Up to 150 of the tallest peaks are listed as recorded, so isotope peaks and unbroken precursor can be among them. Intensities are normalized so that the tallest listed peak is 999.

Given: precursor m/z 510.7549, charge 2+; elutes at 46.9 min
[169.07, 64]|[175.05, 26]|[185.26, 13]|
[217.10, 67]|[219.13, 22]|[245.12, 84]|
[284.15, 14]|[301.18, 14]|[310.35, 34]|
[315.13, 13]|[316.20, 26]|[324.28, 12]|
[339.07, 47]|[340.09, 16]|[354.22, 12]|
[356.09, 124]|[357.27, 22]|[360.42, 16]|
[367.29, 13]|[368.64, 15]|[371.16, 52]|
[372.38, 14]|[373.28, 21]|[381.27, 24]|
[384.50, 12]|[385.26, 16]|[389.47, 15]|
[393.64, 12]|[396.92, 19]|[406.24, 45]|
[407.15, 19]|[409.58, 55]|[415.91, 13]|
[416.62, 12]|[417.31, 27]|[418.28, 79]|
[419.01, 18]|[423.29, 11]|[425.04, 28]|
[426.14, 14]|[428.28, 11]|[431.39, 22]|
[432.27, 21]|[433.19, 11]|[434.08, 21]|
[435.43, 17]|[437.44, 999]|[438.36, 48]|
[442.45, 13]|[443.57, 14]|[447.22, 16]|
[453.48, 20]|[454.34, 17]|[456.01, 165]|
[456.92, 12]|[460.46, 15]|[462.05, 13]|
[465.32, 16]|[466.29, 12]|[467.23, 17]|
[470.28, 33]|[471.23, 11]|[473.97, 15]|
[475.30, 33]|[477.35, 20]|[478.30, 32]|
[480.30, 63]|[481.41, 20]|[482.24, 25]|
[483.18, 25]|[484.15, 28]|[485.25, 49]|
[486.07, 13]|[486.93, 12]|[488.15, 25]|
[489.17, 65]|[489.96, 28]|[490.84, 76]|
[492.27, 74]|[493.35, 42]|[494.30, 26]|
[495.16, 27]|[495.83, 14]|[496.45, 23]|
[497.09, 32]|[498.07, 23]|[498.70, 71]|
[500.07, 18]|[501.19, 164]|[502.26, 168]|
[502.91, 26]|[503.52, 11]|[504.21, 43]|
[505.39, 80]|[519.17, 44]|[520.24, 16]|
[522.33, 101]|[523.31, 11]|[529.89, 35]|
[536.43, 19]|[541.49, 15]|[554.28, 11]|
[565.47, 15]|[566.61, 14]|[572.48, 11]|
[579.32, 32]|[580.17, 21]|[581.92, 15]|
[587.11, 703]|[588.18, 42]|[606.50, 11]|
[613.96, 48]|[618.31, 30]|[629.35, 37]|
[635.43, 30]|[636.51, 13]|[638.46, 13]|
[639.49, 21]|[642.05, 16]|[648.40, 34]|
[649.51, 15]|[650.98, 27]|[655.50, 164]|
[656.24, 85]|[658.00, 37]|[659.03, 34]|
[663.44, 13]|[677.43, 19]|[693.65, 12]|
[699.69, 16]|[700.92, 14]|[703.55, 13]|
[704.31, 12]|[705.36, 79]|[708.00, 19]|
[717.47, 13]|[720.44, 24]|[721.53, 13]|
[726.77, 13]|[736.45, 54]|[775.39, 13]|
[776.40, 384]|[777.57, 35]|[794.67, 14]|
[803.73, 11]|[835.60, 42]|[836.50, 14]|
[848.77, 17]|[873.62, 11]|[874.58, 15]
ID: LMAGYYFR
Posterior probability: 80%
Lower-ranked matches: IMAGYYFR - 10%
Observed mass: 1019.495 Da
Annotated peaks for the first candidate:
mz,ion
776.40,y6
245.12,b2
705.36,y5
217.10,a2
485.25,y3
777.57,y6 13C
648.40,y4
316.20,b3
175.05,y1
373.28,b4
649.51,y4 13C
486.07,y3 13C

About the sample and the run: Origin (species): Acidithiobacillus caldus. Experimental condition: strain: DSM 8584; genome: GCF_000175575.2; setting: axenic continuous culture, 38 °C; medium: Mackintosh basal salt medium with 5 mM potassium tetrathionate, pH 2.0. Enzyme: trypsin. The instrument in this experiment was LTQ Orbitrap Elite; ions were fragmented by CID. The fragment scans are low resolution (about ±0.5 m/z).